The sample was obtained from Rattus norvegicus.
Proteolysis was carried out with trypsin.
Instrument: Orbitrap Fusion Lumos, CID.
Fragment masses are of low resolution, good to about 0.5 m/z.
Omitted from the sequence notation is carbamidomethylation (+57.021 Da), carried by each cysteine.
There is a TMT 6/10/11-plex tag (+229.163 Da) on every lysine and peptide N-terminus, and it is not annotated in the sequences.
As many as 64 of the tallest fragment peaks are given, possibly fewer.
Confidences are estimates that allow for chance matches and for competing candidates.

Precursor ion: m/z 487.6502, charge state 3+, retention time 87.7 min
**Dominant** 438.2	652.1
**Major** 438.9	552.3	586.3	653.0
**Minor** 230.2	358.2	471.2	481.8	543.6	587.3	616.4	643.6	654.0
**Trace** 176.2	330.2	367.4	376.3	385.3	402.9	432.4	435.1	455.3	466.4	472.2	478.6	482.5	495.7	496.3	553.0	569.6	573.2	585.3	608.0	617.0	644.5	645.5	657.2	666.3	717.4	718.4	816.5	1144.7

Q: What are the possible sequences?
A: QLDAAKK
Certainty: 99%

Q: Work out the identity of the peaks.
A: {"358.2": "b1", "376.3": "y1", "402.9": "y3(2+)", "438.2": "y4(2+)", "471.2": "b2", "481.8": "precursor-H2O(3+)", "495.7": "y5(2+)", "552.3": "y6(2+)", "586.3": "b3", "587.3": "b3 M+1"}

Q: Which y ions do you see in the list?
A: y1, y3, y4, y5 and y6.